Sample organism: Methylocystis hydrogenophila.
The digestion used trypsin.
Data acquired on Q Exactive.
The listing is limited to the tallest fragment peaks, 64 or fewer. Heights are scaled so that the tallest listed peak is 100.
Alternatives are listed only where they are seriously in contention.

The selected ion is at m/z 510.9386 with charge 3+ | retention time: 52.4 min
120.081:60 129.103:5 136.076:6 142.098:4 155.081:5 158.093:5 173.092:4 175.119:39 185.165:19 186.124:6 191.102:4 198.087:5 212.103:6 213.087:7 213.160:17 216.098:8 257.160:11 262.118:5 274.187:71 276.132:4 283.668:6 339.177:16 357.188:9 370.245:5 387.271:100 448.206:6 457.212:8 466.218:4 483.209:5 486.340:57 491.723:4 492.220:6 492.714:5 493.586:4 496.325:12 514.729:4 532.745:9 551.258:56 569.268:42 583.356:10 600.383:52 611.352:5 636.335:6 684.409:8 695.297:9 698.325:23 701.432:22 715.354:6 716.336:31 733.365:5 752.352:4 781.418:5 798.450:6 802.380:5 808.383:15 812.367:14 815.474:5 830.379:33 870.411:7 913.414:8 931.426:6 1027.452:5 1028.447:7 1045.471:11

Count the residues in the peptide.
The peptide has 13 residues.

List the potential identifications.
EARPDFNTNVIVR [99%]

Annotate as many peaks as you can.
175.119 is y(1); 274.187 is y(2); 387.271 is y(3); 486.340 is y(4); 600.383 is y(5); 701.432 is y(6); 815.474 is y(7); 357.188 is b(3); 569.268 is b(5); 716.336 is b(6); 830.379 is b(7); 931.426 is b(8); 466.218 is b(8)++; 1045.471 is b(9); 158.093 is y(1)-NH3; 257.160 is y(2)-NH3; 370.245 is y(3)-NH3; 583.356 is y(5)-NH3; 684.409 is y(6)-NH3; 798.450 is y(7)-NH3; 339.177 is b(3)-H2O; 551.258 is b(5)-H2O; 276.132 is b(5)-H2O++; 698.325 is b(6)-H2O; 812.367 is b(7)-H2O; 913.414 is b(8)-H2O; 457.212 is b(8)-H2O++; 1027.452 is b(9)-H2O; 1028.447 is b(9)-NH3; 514.729 is b(9)-NH3++; 173.092 is a(2); 802.380 is a(7); 185.165 is int. VI-CO; 198.087 is int. NT-H2O; 213.087 is int. PD; 213.160 is int. VI; 216.098 is int. NT; 262.118 is int. FN; 120.081 is immonium F